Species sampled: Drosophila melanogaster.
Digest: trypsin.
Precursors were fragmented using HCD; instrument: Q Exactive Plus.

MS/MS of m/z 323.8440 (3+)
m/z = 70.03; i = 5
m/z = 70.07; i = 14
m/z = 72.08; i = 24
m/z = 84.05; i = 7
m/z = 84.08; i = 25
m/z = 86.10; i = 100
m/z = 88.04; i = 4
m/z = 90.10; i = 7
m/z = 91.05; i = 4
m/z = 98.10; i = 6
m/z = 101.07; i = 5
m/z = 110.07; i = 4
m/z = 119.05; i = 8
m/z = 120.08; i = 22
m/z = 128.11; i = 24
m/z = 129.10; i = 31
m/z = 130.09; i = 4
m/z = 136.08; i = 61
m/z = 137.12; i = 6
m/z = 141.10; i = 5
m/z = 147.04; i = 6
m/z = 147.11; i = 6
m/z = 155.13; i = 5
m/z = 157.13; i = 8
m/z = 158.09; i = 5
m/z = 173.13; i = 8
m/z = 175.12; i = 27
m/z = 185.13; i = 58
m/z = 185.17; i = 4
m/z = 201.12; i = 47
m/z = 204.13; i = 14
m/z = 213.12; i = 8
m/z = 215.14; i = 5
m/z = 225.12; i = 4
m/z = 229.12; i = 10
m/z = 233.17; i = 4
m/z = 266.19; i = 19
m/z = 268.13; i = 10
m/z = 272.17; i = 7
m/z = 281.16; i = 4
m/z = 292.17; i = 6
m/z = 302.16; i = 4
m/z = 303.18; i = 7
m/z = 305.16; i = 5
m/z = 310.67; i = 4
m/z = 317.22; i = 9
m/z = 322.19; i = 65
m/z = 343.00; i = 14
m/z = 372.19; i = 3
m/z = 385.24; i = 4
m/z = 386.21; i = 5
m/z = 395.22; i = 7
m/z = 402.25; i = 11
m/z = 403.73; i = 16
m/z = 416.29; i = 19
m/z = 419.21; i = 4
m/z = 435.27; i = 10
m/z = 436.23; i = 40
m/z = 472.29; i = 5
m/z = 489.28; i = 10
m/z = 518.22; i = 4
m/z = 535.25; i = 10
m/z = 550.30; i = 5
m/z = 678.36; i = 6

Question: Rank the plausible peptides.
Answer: YKQDLFR (0.99)

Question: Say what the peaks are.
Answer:
175.12 → y1
322.19 → y2
435.27 → y3
550.30 → y4
678.36 → y5
403.73 → y6^2
292.17 → b2
535.25 → b4
268.13 → b4^2
158.09 → y1-NH3
305.16 → y2-NH3
395.22 → y6-NH3^2
518.22 → b4-NH3
201.12 → int DL-CO
229.12 → int DL
372.19 → int KQD
84.05 → immonium Q-NH3
84.08 → immonium K-NH3
86.10 → immonium L/I
88.04 → immonium D
101.07 → immonium Q
120.08 → immonium F
136.08 → immonium Y

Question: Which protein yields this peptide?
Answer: Regulatory protein zeste (Dmel\CG3548, Q9W140), residues 331 to 337.

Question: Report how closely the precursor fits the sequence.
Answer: The calculated m/z equals 323.8433; accordingly, the error equals +2.3 ppm.

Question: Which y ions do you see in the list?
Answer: y1, y2, y3, y4, y5 and y6.

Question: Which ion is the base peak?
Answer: Peak at m/z 86.10, assigned immonium L/I: the immonium ion of leucine or isoleucine.